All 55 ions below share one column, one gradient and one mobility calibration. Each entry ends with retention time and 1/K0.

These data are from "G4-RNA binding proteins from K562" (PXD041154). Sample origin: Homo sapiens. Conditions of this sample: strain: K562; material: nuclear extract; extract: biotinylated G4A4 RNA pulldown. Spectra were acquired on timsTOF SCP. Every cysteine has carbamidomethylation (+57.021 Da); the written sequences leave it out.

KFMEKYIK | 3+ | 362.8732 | 14.3 min | 0.713
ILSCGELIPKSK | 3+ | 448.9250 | 19.7 min | 0.779
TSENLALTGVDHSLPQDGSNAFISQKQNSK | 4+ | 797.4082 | 25.0 min | 1.013
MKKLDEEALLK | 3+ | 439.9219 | 17.6 min | 0.761
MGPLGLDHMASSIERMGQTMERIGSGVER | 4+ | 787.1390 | 41.5 min | 0.988
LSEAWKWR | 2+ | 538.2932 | 22.4 min | 0.876
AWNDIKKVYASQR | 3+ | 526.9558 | 18.5 min | 0.825
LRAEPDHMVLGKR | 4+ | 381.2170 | 12.5 min | 0.740
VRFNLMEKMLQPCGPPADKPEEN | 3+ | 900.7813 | 29.6 min | 0.989
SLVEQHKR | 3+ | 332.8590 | 4.9 min | 0.646
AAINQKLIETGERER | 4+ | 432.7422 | 16.4 min | 0.760
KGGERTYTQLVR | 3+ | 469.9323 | 12.6 min | 0.778
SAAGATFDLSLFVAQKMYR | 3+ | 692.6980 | 40.0 min | 0.953
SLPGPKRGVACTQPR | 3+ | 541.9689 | 10.1 min | 0.834
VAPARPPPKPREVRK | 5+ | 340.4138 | 6.2 min | 0.686
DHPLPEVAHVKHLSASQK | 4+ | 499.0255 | 13.4 min | 0.769
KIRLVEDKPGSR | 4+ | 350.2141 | 8.9 min | 0.713
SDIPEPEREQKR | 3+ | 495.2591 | 9.4 min | 0.763
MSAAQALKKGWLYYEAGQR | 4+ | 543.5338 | 30.3 min | 0.813
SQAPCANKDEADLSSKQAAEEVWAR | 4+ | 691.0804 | 20.5 min | 0.929
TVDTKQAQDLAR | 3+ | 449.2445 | 12.6 min | 0.751
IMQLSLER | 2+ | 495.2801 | 24.7 min | 0.819
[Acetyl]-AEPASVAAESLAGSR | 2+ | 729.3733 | 29.6 min | 1.050
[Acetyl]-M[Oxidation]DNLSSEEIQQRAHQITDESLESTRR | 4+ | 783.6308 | 28.7 min | 0.966
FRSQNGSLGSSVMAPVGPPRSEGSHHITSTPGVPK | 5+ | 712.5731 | 18.0 min | 0.972
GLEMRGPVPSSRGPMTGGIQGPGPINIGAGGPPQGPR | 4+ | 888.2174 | 27.0 min | 0.876
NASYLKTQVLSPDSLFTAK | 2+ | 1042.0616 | 31.4 min | 1.223
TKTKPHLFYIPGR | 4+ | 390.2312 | 17.6 min | 0.752
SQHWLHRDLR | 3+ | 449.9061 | 11.9 min | 0.761
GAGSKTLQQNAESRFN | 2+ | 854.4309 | 15.6 min | 1.029
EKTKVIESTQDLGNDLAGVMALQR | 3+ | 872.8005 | 32.5 min | 0.968
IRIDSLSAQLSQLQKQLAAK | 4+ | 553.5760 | 36.6 min | 0.811
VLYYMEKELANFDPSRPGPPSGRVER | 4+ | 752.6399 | 29.6 min | 0.906
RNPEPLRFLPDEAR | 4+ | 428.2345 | 22.7 min | 0.770
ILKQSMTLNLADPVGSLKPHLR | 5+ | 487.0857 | 27.7 min | 0.796
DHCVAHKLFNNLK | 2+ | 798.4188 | 16.5 min | 1.082
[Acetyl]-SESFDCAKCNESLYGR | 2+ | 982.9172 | 22.5 min | 1.109
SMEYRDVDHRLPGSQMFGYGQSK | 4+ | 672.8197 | 23.5 min | 0.888
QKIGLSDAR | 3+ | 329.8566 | 11.4 min | 0.698
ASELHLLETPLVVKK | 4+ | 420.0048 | 25.7 min | 0.750
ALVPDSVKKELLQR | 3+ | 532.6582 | 24.4 min | 0.811
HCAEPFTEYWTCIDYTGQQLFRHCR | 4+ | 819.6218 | 38.3 min | 1.001
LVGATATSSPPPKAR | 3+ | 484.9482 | 9.9 min | 0.759
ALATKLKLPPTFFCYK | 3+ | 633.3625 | 30.1 min | 0.860
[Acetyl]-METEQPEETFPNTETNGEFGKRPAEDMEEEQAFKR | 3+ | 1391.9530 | 26.5 min | 1.156
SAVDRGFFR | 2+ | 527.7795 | 19.0 min | 0.851
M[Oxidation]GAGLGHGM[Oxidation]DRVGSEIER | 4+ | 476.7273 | 13.1 min | 0.801
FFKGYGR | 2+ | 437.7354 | 14.5 min | 0.796
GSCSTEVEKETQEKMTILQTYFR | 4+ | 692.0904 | 34.1 min | 0.922
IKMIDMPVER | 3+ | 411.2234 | 21.9 min | 0.735
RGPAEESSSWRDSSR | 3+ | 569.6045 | 10.3 min | 0.865
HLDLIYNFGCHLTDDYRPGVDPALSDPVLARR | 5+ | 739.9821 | 33.7 min | 1.016
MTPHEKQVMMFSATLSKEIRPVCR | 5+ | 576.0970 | 27.7 min | 0.872
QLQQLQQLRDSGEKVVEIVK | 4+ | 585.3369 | 30.0 min | 0.842
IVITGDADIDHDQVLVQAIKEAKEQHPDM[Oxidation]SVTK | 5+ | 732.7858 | 29.6 min | 0.973